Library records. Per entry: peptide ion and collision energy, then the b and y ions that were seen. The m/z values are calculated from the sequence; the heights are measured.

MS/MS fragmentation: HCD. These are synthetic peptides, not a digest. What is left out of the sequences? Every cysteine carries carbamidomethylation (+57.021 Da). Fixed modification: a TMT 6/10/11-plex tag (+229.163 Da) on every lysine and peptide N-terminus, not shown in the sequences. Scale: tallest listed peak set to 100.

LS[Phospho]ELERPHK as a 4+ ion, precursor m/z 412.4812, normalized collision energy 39
448.2692 -- 100 "y5^2"
376.2757 -- 65 "y1"
257.1710 -- 52 "y2^2"
504.8112 -- 45 "y6^2"
513.3347 -- 42 "y2"
383.7479 -- 31 "y4^2"
343.2543 -- 30 "b1"
610.3874 -- 26 "y3"
305.6974 -- 25 "y3^2"
336.8766 -- 3 "y6^3"
569.3325 -- 2 "y7^2"
256.1677 -- 1 "y4^3"

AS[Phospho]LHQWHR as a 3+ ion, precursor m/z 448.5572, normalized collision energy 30
626.3157 -- 100 "y4"
175.1190 -- 84 "y1"
498.2572 -- 75 "y3"
438.7330 -- 30 "y6^2"
382.1910 -- 26 "y5^2"
312.1779 -- 21 "y2"
423.7072 -- 20 "b5^2"
359.6780 -- 19 "b4^2"
313.6615 -- 11 "y4^2"
718.3486 -- 8 "b4"
585.2764 -- 7 "b7^2"
581.2897 -- 6 "b3"
301.2073 -- 5 "b1"
516.7469 -- 5 "b6^2"

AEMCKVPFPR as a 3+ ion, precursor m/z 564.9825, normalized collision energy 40
539.7931 -- 100 "b5^2"
589.3273 -- 77 "b6^2"
516.2929 -- 43 "y4"
175.1190 -- 40 "y1"
430.2499 -- 30 "b2"
272.1717 -- 22 "y2"
711.3879 -- 21 "b8^2"
301.2073 -- 16 "b1"
632.3488 -- 15 "y8^2"
696.8701 -- 12 "y9^2"
615.3613 -- 11 "y5"
561.2904 -- 10 "b3"
566.8286 -- 6 "y7^2"
721.3210 -- 5 "b4"
419.2401 -- 4 "y3"
486.8132 -- 4 "y6^2"
637.8537 -- 4 "b7^2"

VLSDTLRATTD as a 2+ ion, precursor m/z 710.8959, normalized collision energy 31
644.3817 -- 100 "b4"
777.4101 -- 56 "y7"
329.2386 -- 42 "b1"
1092.5531 -- 29 "y10"
507.8109 -- 28 "b7^2"
442.3227 -- 18 "b2"
979.4691 -- 15 "y9"
593.8533 -- 11 "b9^2"
745.4293 -- 10 "b5"
235.0925 -- 9 "y2"
858.5134 -- 7 "b6"
529.3547 -- 6 "b3"
543.3295 -- 6 "b8^2"
676.3624 -- 4 "y6"
892.4371 -- 4 "y8"
563.2784 -- 3 "y5"

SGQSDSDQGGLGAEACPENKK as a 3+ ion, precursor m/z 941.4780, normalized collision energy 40
906.4002 -- 100 "b7"
1073.6719 -- 88 "y5"
704.3412 -- 84 "b5"
1148.5017 -- 58 "b10"
537.3396 -- 48 "y5^2"
502.2823 -- 41 "b3"
1034.4587 -- 36 "b8"
376.2757 -- 35 "y1"
791.3733 -- 26 "b6"
617.3549 -- 22 "y6^2"
733.5336 -- 20 "y2"
847.5765 -- 20 "y3"
317.2022 -- 19 "b1"
589.3143 -- 19 "b4"
652.8735 -- 19 "y7^2"
1091.4802 -- 18 "b9"
1304.7396 -- 18 "y7"
1261.5858 -- 16 "b11"
374.2237 -- 15 "b2"
424.2919 -- 13 "y3^2"
781.4241 -- 12 "y10^2"
1318.6073 -- 12 "b12"
717.3948 -- 11 "y8^2"
976.6191 -- 10 "y4"
1389.6444 -- 9 "b13"
1433.7822 -- 8 "y8"
894.9875 -- 7 "y13^2"
367.2704 -- 6 "y2^2"
1504.8193 -- 6 "y9"
1561.8408 -- 6 "y10"
752.9133 -- 5 "y9^2"

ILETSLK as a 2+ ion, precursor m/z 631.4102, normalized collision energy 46
343.2543 -- 100 "b1"
376.2757 -- 54 "y1"
585.3809 -- 46 "b3"
456.3383 -- 42 "b2"
489.3598 -- 19 "y2"
576.3918 -- 18 "y3"
677.4395 -- 17 "y4"
686.4286 -- 17 "b4"
773.4606 -- 12 "b5"
919.5662 -- 9 "y6"
806.4821 -- 8 "y5"
886.5447 -- 1 "b6"

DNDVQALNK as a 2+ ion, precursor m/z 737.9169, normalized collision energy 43
574.2670 -- 100 "b3"
345.1971 -- 40 "b1"
376.2757 -- 27 "y1"
801.3940 -- 27 "b5"
490.3187 -- 24 "y2"
673.3354 -- 20 "b4"
872.4312 -- 14 "b6"
459.2401 -- 13 "b2"
603.4027 -- 12 "y3"
674.4398 -- 11 "y4"
985.5152 -- 4 "b7"
901.5668 -- 3 "y6"
1099.5581 -- 2 "b8"
1130.6367 -- 1 "y8"